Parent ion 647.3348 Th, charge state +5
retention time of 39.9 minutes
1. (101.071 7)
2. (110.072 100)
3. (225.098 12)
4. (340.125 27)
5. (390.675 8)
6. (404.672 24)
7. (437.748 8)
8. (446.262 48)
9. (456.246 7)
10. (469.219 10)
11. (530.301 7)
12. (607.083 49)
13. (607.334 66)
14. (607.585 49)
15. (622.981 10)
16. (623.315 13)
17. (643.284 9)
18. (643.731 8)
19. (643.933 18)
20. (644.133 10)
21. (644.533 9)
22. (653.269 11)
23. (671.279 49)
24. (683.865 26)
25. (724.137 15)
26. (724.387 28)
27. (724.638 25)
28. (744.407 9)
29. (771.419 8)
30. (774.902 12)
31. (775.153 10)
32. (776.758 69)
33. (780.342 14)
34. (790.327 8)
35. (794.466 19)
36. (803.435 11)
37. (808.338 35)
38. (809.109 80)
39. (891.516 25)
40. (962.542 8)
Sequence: HSDPYAHPPGTPRPGISVPYSQPPATPRPR (0.90)
Share of listed intensity explained: 78%
Backbone bonds with an ion: 10 of 29
Source protein: Histone-lysine N-methyltransferase 2C (KMT2C, Q8NEZ4)
Protein positions: 2199-2228
Taxon: Homo sapiens
Precursor neutral mass: 3231.638 Da
What each peak is:
110.07,immonium H
809.11,y_23+++
776.76,y_22+++
607.33,y_17+++
671.28,b_6
446.26,y_8++
808.34,b_7
724.39,y_13-H2O++
340.13,b_3
683.87,y_12++
891.52,y_8
404.67,b_7++
794.47,y_7
643.93,prec-NH3^5
780.34,a_7
623.32,b_18+++ M+1
225.10,b_2
653.27,b_6-H2O
622.98,b_18+++
644.13,prec-NH3^5 M+1
469.22,internal-PYAH
643.28,a_6
744.41,y_21+++
643.73,prec-H2O^5
790.33,b_7-H2O
437.75,y_8-NH3++
456.25,y_12+++
101.07,immonium Q

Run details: The biological material was derived from Homo sapiens. The sample: strain: HEK293; material: cells; fraction: 04. Enzyme: trypsin. Ions fragmented via HCD.